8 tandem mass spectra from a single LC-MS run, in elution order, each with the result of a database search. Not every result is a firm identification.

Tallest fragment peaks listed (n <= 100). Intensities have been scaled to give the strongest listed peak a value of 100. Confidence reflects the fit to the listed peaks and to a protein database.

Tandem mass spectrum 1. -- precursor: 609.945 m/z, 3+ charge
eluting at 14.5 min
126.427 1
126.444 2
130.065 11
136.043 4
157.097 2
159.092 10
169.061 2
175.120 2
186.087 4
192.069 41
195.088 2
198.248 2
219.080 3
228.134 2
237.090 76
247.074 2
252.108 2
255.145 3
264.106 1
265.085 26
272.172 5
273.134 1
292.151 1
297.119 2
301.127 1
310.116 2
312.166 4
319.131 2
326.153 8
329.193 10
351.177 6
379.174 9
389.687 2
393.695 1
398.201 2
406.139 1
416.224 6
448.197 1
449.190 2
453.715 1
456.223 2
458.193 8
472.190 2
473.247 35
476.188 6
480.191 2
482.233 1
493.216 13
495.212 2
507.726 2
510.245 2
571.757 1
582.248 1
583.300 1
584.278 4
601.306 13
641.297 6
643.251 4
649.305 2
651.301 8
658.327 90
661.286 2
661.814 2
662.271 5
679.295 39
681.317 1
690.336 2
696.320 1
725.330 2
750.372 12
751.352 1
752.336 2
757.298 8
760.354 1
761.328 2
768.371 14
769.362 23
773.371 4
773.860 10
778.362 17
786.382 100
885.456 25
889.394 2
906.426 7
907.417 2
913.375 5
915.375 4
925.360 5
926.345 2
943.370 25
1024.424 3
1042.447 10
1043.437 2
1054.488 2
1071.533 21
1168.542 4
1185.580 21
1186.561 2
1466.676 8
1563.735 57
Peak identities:
m/z 175.120: y1
m/z 272.172: y2
m/z 329.193: y3
m/z 416.224: y4
m/z 473.247: y5
m/z 601.306: y6
m/z 658.327: y7
m/z 786.382: y8
m/z 393.695: y8(2+)
m/z 885.456: y9
m/z 1071.533: y10
m/z 1185.580: y11
m/z 661.814: y12(2+)
m/z 690.336: y13(2+)
m/z 1466.676: y14
m/z 1563.735: y15
m/z 265.085: b2
m/z 643.251: b6
m/z 757.298: b7
m/z 943.370: b8
m/z 472.190: b8(2+)
m/z 1042.447: b9
m/z 255.145: y2-NH3
m/z 312.166: y3-NH3
m/z 456.223: y5-NH3
m/z 583.300: y6-H2O
m/z 584.278: y6-NH3
m/z 292.151: y6-H2O(2+)
m/z 641.297: y7-NH3
m/z 768.371: y8-H2O
m/z 769.362: y8-NH3
m/z 1168.542: y11-NH3
m/z 681.317: y13-H2O(2+)
m/z 725.330: y14-NH3(2+)
m/z 773.371: y15-H2O(2+)
m/z 773.860: y15-NH3(2+)
m/z 247.074: b2-H2O
m/z 925.360: b8-H2O
m/z 926.345: b8-NH3
m/z 1024.424: b9-H2O
m/z 136.043: a1
m/z 237.090: a2
m/z 915.375: a8
m/z 186.087: internal-QG
m/z 195.088: internal-GH
m/z 228.134: internal-VQ
m/z 252.108: internal-HN
m/z 379.174: internal-PSGH
m/z 493.216: internal-PSGHN
m/z 495.212: internal-GHNW
m/z 679.295: internal-PSGHNW
m/z 159.092: immonium W
Proposed sequence: M[Dioxidation]TPSGHNWVQGQGSGPR - strong
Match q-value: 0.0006
Source protein: Elongation factor 3 (SMACR_03040, A0A8S8ZNZ7)

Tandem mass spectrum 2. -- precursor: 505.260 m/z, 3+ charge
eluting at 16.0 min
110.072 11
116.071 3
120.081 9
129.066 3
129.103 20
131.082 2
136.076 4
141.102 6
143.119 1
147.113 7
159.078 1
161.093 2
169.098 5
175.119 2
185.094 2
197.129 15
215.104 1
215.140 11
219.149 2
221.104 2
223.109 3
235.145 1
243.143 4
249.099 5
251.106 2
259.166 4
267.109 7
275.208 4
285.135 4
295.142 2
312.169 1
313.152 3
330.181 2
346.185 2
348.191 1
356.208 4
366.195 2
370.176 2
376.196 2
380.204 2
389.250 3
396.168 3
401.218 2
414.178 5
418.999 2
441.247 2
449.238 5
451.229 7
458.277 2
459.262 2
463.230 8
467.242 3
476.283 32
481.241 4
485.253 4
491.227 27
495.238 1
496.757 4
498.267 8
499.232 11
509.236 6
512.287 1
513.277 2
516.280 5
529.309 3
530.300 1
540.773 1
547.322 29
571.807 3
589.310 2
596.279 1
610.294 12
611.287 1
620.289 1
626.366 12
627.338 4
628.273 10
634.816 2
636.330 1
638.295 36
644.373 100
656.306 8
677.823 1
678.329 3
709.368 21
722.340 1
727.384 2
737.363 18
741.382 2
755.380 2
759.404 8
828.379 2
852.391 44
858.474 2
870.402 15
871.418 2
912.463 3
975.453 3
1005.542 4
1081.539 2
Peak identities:
m/z 147.113: y1
m/z 275.208: y2
m/z 389.250: y3
m/z 476.283: y4
m/z 547.322: y5
m/z 644.373: y6
m/z 759.404: y7
m/z 380.204: y7(2+)
m/z 858.474: y8
m/z 1005.542: y9
m/z 571.807: y10(2+)
m/z 636.330: y11(2+)
m/z 509.236: b4
m/z 656.306: b5
m/z 755.380: b6
m/z 870.402: b7
m/z 620.289: b11(2+)
m/z 129.103: y1-H2O
m/z 458.277: y4-H2O
m/z 459.262: y4-NH3
m/z 529.309: y5-H2O
m/z 530.300: y5-NH3
m/z 626.366: y6-H2O
m/z 627.338: y6-NH3
m/z 741.382: y7-H2O
m/z 491.227: b4-H2O
m/z 638.295: b5-H2O
m/z 737.363: b6-H2O
m/z 852.391: b7-H2O
m/z 611.287: b11-H2O(2+)
m/z 215.140: a2
m/z 481.241: a4
m/z 727.384: a6
m/z 131.082: internal-AS-CO
m/z 141.102: internal-PA-CO
m/z 159.078: internal-AS
m/z 169.098: internal-PA
m/z 215.104: internal-VD
m/z 249.099: internal-EH-H2O
m/z 267.109: internal-EH
m/z 285.135: internal-HF
m/z 312.169: internal-SNK-H2O
m/z 330.181: internal-SNK
m/z 370.176: internal-PASN
m/z 396.168: internal-EHF-H2O
m/z 401.218: internal-ASNK
m/z 414.178: internal-EHF
m/z 498.267: internal-PASNK
m/z 499.232: internal-HFVD
m/z 110.072: immonium H
m/z 120.081: immonium F
Proposed sequence: EIEHFVDPASNKK - very strong
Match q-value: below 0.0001
Source protein: glycine--tRNA ligase (SMACR_08842, A0A8S8ZGD1)
Peptide ends: one end was not made by the enzyme

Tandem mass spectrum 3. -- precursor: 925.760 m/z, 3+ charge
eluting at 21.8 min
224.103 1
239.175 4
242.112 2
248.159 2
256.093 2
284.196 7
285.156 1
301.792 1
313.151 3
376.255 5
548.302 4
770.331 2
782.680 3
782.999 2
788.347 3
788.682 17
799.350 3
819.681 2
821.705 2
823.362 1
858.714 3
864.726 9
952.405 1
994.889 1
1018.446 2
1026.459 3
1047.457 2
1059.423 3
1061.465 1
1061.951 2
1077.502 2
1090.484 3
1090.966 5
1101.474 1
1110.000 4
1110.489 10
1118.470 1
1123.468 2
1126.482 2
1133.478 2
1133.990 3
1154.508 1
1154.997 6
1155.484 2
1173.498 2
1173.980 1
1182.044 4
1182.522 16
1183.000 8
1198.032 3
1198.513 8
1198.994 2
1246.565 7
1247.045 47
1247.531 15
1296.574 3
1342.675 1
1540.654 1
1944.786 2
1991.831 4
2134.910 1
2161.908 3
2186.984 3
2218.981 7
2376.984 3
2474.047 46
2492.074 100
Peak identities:
m/z 248.159: y2
m/z 376.255: y3
m/z 548.302: y5
m/z 1540.654: y11
m/z 1991.831: y15
m/z 1090.484: y17(2+)
m/z 1154.508: y19(2+)
m/z 1198.032: y20(2+)
m/z 2492.074: y21
m/z 1246.565: y21(2+)
m/z 284.196: b3
m/z 2161.908: y17-H2O
m/z 2376.984: y20-H2O
m/z 2474.047: y21-H2O
m/z 1133.990: b20-H2O(2+)
m/z 224.103: internal-PSG-H2O
m/z 242.112: internal-PSG
m/z 313.151: internal-PSGA
Proposed sequence: AIVPSGASTGQHEAC[Glutathione]ELRDGDKTK - very weak

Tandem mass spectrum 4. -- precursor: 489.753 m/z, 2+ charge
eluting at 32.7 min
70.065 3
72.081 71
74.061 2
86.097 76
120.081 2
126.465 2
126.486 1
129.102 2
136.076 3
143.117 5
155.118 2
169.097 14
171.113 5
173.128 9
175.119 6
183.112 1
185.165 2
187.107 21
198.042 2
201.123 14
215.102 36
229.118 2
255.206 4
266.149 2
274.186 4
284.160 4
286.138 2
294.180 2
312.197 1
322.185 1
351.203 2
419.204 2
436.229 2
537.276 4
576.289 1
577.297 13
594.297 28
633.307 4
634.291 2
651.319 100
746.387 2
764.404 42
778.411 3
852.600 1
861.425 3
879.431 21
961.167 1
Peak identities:
m/z 175.119: y1
m/z 322.185: y2
m/z 436.229: y3
m/z 537.276: y4
m/z 594.297: y5
m/z 651.319: y6
m/z 764.404: y7
m/z 879.431: y8
m/z 215.102: b2
m/z 419.204: y3-NH3
m/z 576.289: y5-H2O
m/z 633.307: y6-H2O
m/z 634.291: y6-NH3
m/z 746.387: y7-H2O
m/z 861.425: y8-H2O
m/z 187.107: a2
m/z 143.117: internal-LG-CO
m/z 171.113: internal-LG
m/z 201.123: internal-DL-CO
m/z 229.118: internal-DL
m/z 286.138: internal-DLG
m/z 72.081: immonium V
m/z 74.061: immonium T
m/z 86.097: immonium L/I
m/z 120.081: immonium F
Proposed sequence: VDLGGTNFR - very strong
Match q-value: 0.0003
Source protein: glucokinase (SMACR_01265, A0A8S8ZXR2)
Peptide ends: one end was not made by the enzyme

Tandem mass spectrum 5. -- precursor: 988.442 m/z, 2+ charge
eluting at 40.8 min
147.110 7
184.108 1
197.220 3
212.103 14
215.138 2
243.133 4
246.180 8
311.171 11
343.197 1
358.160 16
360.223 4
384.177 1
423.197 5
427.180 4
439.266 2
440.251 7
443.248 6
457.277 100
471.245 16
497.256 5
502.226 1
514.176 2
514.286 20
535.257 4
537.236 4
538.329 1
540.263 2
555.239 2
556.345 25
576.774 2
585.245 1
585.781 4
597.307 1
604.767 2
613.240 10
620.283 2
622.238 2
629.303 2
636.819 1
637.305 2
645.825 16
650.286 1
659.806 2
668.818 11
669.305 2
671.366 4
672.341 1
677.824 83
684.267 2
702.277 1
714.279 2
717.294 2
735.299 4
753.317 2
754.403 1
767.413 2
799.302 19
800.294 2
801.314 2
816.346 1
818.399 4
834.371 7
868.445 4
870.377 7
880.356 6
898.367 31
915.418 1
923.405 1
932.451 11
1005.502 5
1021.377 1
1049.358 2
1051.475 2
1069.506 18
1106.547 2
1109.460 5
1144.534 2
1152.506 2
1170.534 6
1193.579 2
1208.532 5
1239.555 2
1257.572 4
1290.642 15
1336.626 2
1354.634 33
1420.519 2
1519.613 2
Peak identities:
m/z 147.110: y1
m/z 246.180: y2
m/z 360.223: y3
m/z 457.277: y4
m/z 556.345: y5
m/z 671.366: y6
m/z 818.399: y7
m/z 932.451: y8
m/z 1069.506: y9
m/z 535.257: y9(2+)
m/z 585.781: y10(2+)
m/z 1257.572: y11
m/z 629.303: y11(2+)
m/z 1354.634: y12
m/z 677.824: y12(2+)
m/z 753.317: y13(2+)
m/z 243.133: b2
m/z 358.160: b3
m/z 471.245: b4
m/z 622.238: b5
m/z 1420.519: b12
m/z 1519.613: b13
m/z 343.197: y3-NH3
m/z 439.266: y4-H2O
m/z 440.251: y4-NH3
m/z 754.403: y7-CH4SO
m/z 868.445: y8-CH4SO
m/z 915.418: y8-NH3
m/z 1005.502: y9-CH4SO
m/z 576.774: y10-H2O(2+)
m/z 1239.555: y11-H2O
m/z 620.283: y11-H2O(2+)
m/z 1290.642: y12-CH4SO
m/z 1336.626: y12-H2O
m/z 645.825: y12-CH4SO(2+)
m/z 668.818: y12-H2O(2+)
m/z 669.305: y12-NH3(2+)
m/z 215.138: a2
m/z 443.248: a4
m/z 184.108: internal-PN-CO
m/z 212.103: internal-PN
m/z 311.171: internal-VPN
m/z 423.197: internal-PSTH
Proposed sequence: LEDLC[Trioxidation]PSTHNM[Oxidation]DVPNVK - strong
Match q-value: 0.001
Source protein: Eukaryotic translation initiation factor 5A (SMACR_01714, A0A8S9A1U8)

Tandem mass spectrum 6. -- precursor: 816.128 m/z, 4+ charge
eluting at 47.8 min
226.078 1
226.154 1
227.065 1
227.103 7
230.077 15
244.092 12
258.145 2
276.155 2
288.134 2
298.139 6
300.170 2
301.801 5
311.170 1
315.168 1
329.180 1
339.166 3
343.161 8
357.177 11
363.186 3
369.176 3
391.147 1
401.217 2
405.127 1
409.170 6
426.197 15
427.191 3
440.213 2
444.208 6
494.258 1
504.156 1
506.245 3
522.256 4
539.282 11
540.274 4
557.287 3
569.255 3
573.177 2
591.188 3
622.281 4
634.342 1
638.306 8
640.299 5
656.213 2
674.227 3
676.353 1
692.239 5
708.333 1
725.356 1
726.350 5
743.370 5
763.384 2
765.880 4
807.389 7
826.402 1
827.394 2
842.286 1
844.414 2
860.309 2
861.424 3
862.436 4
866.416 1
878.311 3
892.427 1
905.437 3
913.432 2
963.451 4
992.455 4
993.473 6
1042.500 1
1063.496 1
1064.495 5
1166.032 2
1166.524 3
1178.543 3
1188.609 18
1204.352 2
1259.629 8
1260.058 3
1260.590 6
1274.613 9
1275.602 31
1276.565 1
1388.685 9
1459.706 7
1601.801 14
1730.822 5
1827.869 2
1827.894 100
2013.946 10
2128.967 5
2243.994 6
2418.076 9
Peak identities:
m/z 276.155: y2
m/z 506.245: y4
m/z 634.342: y5
m/z 763.384: y6
m/z 892.427: y7
m/z 963.451: y8
m/z 1188.609: y10
m/z 1259.629: y11
m/z 1388.685: y12
m/z 1459.706: y13
m/z 765.880: y14(2+)
m/z 1601.801: y15
m/z 1730.822: y16
m/z 1827.894: y17
m/z 2013.946: y19
m/z 2128.967: y20
m/z 2243.994: y21
m/z 1166.032: y22(2+)
m/z 2418.076: y23
m/z 1260.058: y24(2+)
m/z 230.077: b2
m/z 343.161: b3
m/z 444.208: b4
m/z 557.287: b5
m/z 743.370: b6
m/z 844.414: b7
m/z 258.145: y2-H2O
m/z 905.437: y17-H2O(2+)
m/z 426.197: b4-H2O
m/z 427.191: b4-NH3
m/z 539.282: b5-H2O
m/z 540.274: b5-NH3
m/z 725.356: b6-H2O
m/z 726.350: b6-NH3
m/z 826.402: b7-H2O
m/z 827.394: b7-NH3
m/z 913.432: b8-H2O
m/z 315.168: a3
m/z 226.154: internal-PK
m/z 227.103: internal-EP
m/z 288.134: internal-WT
m/z 298.139: internal-PEA
m/z 300.170: internal-LW
m/z 311.170: internal-NLT-H2O
m/z 329.180: internal-NLT
m/z 369.176: internal-PEAA
m/z 391.147: internal-TSSD
m/z 401.217: internal-TLW
m/z 405.127: internal-SSDN[Deamidated]
m/z 440.213: internal-PEAAA
m/z 569.255: internal-PEAAAE
m/z 1166.524: y22(2+) 13C
Proposed sequence: DNLTLWTSSDN[Deamidated]GEPEAAAEAPKAEEKTEEK - moderate

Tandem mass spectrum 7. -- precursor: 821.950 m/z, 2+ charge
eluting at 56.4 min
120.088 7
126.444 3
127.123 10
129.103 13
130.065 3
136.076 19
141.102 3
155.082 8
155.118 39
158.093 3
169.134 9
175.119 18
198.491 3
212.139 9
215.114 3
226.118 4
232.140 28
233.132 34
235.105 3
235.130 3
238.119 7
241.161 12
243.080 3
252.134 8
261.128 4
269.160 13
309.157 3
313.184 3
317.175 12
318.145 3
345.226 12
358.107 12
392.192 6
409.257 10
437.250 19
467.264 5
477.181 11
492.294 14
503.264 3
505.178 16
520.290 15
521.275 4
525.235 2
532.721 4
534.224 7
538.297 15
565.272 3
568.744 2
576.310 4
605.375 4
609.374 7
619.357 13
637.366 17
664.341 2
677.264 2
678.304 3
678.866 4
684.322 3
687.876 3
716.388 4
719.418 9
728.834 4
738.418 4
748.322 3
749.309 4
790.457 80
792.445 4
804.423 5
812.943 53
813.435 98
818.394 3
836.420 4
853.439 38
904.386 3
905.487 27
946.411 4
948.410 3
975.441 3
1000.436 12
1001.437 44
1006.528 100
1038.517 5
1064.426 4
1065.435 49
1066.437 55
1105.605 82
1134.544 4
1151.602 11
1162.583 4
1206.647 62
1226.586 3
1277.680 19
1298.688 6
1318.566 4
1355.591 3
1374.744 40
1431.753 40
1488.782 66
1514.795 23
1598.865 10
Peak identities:
m/z 175.119: y1
m/z 232.140: y2
m/z 345.226: y3
m/z 492.294: y4
m/z 605.375: y5
m/z 719.418: y6
m/z 790.457: y7
m/z 905.487: y8
m/z 1006.528: y9
m/z 1105.605: y10
m/z 1206.647: y11
m/z 1277.680: y12
m/z 1374.744: y13
m/z 687.876: y13(2+)
m/z 1431.753: y14
m/z 716.388: y14(2+)
m/z 1488.782: y15
m/z 155.118: b1
m/z 212.139: b2
m/z 269.160: b3
m/z 437.250: b5
m/z 538.297: b6
m/z 637.366: b7
m/z 738.418: b8
m/z 853.439: b9
m/z 1038.517: b11
m/z 1151.602: b12
m/z 576.310: b12(2+)
m/z 1298.688: b13
m/z 158.093: y1-NH3
m/z 215.114: y2-NH3
m/z 678.866: y13-H2O(2+)
m/z 252.134: b3-NH3
m/z 520.290: b6-H2O
m/z 521.275: b6-NH3
m/z 619.357: b7-H2O
m/z 836.420: b9-NH3
m/z 127.123: a1
m/z 241.161: a3
m/z 409.257: a5
m/z 609.374: a7
m/z 812.943: p-H2O(2+)
m/z 813.435: p-NH3(2+)
m/z 155.082: internal-GP
m/z 226.118: internal-GPA
Proposed sequence: [Delta:H(2)C(2)]-KGGPATVTDANLFLGR - strong
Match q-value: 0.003
Source protein: 5-oxoprolinase (SMACR_03136, A0A8S8ZXX1)

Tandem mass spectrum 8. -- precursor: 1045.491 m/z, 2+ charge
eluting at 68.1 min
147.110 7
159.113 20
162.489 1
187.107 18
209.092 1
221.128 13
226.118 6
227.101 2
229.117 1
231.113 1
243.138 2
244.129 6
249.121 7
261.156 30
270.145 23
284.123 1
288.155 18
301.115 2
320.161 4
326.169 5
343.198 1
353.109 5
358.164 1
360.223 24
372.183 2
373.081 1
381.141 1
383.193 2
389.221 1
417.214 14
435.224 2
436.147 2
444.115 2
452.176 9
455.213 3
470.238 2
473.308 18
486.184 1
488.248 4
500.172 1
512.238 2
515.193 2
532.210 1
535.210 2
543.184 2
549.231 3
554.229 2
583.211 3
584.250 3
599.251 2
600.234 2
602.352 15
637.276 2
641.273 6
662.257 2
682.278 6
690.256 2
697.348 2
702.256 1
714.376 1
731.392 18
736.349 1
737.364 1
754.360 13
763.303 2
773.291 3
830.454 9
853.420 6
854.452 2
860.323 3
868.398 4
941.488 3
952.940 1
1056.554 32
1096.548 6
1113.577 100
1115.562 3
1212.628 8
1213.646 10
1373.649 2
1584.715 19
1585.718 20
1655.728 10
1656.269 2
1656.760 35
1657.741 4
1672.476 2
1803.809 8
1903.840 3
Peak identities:
m/z 147.110: y1
m/z 261.156: y2
m/z 360.223: y3
m/z 473.308: y4
m/z 602.352: y5
m/z 731.392: y6
m/z 830.454: y7
m/z 1056.554: y9
m/z 1113.577: y10
m/z 1212.628: y11
m/z 1584.715: y14
m/z 1655.728: y15
m/z 1903.840: y17
m/z 187.107: b2
m/z 288.155: b3
m/z 435.224: b4
m/z 244.129: y2-NH3
m/z 343.198: y3-NH3
m/z 714.376: y6-NH3
m/z 941.488: y8-H2O
m/z 1096.548: y10-NH3
m/z 270.145: b3-H2O
m/z 417.214: b4-H2O
m/z 488.248: b5-H2O
m/z 860.323: b8-H2O
m/z 159.113: a2
m/z 209.092: internal-PE-H2O
m/z 221.128: internal-TF-CO
m/z 227.101: internal-PE
m/z 229.117: internal-EV
m/z 231.113: internal-TF-H2O
m/z 249.121: internal-TF
m/z 284.123: internal-GPE
m/z 320.161: internal-TFA
m/z 326.169: internal-PEV
m/z 373.081: internal-N[Ammonia-loss]DC[Carbamidomethyl]
m/z 383.193: internal-VGPE
m/z 444.115: internal-AN[Ammonia-loss]DC[Carbamidomethyl]
m/z 455.213: internal-PEVE
m/z 584.250: internal-PEVEE
m/z 1585.718: y14 13C
Proposed sequence: SVTFAN[Ammonia-loss]DC[Carbamidomethyl]VGPEVEEIVNK - moderate

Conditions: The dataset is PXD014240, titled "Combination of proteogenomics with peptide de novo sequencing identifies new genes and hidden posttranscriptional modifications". Taxonomy: Sordaria macrospora. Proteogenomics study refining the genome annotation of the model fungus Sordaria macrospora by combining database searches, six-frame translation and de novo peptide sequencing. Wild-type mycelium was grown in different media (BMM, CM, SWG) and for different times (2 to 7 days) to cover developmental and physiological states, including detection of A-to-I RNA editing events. Recorded for this sample: strain: R19027 (wild type); genotype: wild type; genome: PRJNA391581; material: mycelium; time: 7 days; medium: BMM liquid medium; method: trypsin digestion, pH 8. Digestion was done with trypsin.